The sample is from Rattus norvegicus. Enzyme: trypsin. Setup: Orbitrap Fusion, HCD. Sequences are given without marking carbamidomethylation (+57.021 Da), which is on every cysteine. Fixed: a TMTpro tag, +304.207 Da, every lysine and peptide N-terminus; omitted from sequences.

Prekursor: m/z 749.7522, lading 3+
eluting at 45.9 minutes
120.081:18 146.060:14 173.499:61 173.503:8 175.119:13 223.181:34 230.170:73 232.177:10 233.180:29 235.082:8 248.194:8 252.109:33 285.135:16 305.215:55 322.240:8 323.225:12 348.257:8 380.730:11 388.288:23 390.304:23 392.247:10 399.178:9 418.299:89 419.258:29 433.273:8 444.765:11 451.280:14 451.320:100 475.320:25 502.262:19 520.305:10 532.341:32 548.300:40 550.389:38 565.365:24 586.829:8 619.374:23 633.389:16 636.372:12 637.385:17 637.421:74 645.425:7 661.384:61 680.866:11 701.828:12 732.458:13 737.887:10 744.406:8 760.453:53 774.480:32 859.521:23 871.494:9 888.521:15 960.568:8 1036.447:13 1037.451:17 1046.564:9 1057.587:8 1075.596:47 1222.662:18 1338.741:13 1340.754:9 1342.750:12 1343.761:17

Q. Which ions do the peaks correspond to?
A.
451.320: y(1)
550.389: y(2)
637.421: y(3)
774.480: y(4)
888.521: y(5)
444.765: y(5)++
586.829: y(7)++
744.406: y(10)++
419.258: b(1)
548.300: b(2)
661.384: b(3)
760.453: b(4)
859.521: b(5)
960.568: b(6)
1075.596: b(7)
1222.662: b(8)
871.494: y(5)-NH3
1057.587: b(7)-H2O
520.305: a(2)
633.389: a(3)
732.458: a(4)
252.109: internal HN
285.135: internal FH
399.178: internal FHN
120.081: imm. F
305.215: whole tag

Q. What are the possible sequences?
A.
#1 NEIVVTDFHNHSVK - confident